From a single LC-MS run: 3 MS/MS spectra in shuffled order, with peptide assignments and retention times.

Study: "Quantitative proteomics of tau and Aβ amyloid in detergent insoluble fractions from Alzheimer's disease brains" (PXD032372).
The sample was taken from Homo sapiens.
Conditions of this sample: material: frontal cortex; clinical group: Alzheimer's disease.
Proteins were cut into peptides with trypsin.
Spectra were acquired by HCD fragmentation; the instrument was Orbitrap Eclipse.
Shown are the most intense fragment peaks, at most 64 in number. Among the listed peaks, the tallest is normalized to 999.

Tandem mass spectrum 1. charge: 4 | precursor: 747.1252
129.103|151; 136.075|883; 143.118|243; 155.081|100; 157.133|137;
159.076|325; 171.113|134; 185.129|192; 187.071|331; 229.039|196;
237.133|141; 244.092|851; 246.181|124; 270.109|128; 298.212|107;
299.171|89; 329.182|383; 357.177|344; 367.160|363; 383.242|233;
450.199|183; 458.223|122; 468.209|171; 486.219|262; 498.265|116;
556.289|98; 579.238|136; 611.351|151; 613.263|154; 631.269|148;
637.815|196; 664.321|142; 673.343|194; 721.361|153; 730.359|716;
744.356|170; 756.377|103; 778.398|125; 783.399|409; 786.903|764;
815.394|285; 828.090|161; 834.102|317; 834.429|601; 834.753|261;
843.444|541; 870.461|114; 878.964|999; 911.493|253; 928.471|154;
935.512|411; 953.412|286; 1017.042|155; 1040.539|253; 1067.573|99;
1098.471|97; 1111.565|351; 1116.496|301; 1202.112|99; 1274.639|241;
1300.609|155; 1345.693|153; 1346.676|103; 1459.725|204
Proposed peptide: DAGIEPGPDTYLALLNAYAEKGDIDHVK (confidence 99%)
Peak identities: y2 at 246.181, y3 at 383.242, y4 at 498.265, y5 at 611.351, y7 at 783.399, y8 at 911.493, y9 at 1040.539, y10 at 1111.565, y10^2+ at 556.289, y11 at 1274.639, y11^2+ at 637.815, y12 at 1345.693, y12^2+ at 673.343, y13 at 1459.725, y13^2+ at 730.359, y14^2+ at 786.903, y15^2+ at 843.444, y16^2+ at 878.964, y17^2+ at 935.512, y18^2+ at 1017.042, y19^2+ at 1067.573, y22^2+ at 1202.112, y23^3+ at 834.102, b2 at 187.071, b3 at 244.092, b4 at 357.177, b5 at 486.219, b10 at 953.412, b11 at 1116.496, b13 at 1300.609, y1-18 at 129.103, y13-18^2+ at 721.361, y14-17^2+ at 778.398, y15-18^2+ at 834.429, y16-17^2+ at 870.461, b5-18 at 468.209, b11-18 at 1098.471, a2 at 159.076, a4 at 329.182, a5 at 458.223, internal GI-28 at 143.118, internal PG at 155.081, internal LA-28 at 157.133, internal GI at 171.113, internal LA at 185.129, internal HV at 237.133, internal GPD at 270.109, internal LAL at 298.212, internal LNA at 299.171, internal PGPD at 367.160, internal PGPDTY at 631.269, Y immonium at 136.075
RT (min): 104.3

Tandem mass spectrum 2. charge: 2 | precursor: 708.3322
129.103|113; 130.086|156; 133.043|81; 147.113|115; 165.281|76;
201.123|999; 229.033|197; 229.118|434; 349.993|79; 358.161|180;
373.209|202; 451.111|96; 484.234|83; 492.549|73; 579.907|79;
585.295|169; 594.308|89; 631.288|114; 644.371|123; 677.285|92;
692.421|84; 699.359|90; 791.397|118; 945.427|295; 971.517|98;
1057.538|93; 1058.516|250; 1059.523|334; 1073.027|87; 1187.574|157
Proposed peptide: DLEINAEEEPEK (confidence 99%)
Peak identities: y1 at 147.113, y3 at 373.209, y5 at 631.288, y8 at 945.427, y9 at 1058.516, b2 at 229.118, b3 at 358.161, b5 at 585.295, y1-18 at 129.103, y1-17 at 130.086, y4-18 at 484.234, a2 at 201.123
RT (min): 52.8

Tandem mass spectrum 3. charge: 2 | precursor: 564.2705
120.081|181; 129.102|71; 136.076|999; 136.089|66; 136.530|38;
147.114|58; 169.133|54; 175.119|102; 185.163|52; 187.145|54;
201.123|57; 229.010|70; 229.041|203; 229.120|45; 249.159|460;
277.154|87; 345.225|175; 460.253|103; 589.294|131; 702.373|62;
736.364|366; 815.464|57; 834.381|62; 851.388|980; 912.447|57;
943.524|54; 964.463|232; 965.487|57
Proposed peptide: YLDFEDLGR (confidence 99%)
Peak identities: y1 at 175.119, y3 at 345.225, y4 at 460.253, y5 at 589.294, y6 at 736.364, y7 at 851.388, y8 at 964.463, b2 at 277.154, a2 at 249.159, internal LD-28 at 201.123, internal LD at 229.120, F immonium at 120.081, Y immonium at 136.076
RT (min): 79.8